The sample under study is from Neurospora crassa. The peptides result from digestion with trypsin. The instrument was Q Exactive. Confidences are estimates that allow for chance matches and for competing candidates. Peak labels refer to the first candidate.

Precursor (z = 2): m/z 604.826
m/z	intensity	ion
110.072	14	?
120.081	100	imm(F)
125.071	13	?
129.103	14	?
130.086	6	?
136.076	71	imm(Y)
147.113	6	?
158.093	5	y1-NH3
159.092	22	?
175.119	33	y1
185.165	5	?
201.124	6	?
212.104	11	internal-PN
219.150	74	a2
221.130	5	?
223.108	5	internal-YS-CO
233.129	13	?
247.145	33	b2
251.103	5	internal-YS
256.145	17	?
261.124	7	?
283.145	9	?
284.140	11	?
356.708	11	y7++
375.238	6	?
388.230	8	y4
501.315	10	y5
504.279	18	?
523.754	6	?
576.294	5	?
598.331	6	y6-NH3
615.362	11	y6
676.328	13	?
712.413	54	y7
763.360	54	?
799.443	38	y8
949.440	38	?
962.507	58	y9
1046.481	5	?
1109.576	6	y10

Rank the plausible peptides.
VFYSPNLGGVR - 99%

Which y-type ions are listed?
y1, y4, y5, y6, y7, y8, y9 and y10.

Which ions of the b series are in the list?
b2.